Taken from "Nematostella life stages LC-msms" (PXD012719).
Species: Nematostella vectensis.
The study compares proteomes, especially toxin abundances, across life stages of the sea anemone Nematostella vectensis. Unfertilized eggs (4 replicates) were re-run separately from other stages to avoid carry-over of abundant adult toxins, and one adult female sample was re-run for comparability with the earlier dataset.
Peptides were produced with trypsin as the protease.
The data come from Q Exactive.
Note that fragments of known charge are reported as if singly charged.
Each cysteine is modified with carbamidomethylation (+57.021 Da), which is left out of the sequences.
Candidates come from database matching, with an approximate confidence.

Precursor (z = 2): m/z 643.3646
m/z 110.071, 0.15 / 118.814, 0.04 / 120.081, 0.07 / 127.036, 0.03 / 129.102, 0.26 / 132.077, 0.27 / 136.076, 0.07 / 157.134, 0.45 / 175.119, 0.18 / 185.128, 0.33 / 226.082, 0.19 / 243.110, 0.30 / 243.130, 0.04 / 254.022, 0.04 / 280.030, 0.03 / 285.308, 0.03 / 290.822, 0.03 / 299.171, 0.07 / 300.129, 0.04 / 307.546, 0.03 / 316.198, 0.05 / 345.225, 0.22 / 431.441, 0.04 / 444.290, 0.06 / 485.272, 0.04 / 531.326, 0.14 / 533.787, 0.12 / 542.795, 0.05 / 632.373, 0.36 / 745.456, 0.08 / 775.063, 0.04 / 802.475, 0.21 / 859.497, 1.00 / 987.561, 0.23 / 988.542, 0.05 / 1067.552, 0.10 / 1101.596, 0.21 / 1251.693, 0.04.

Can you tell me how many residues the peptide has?
Number of residues: 13.

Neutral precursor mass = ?
1284.715 Da. Working: subtract the proton mass 1.00728 from the m/z, then multiply by 2.

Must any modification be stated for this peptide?
No, none to report.

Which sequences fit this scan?
AINQGGLTSVGIR
Match confidence: 99%

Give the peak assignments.
157.13 a2; 175.12 y1; 185.13 b2; 243.11 internal NQ; 299.17 b3; 300.13 internal NQG; 345.23 y3; 444.29 y4; 485.27 y10-H2O^2; 531.33 y5; 542.80 y11-NH3^2; 632.37 y6; 745.46 y7; 802.48 y8; 859.50 y9; 987.56 y10; 1101.60 y11

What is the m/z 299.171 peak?
m/z 299.171, ion b3, the first 3 residues (AIN), charge 1+.

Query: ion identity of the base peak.
For m/z 859.497, the assignment is y9: the last 9 residues (GGLTSVGIR), charge 1+.

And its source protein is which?
Proteasome subunit alpha type (NEMVEDRAFT_v1g238636, A7RIX7), residues 31 to 43.

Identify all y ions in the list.
y1, y3, y4, y5, y6, y7, y8, y9, y10 and y11.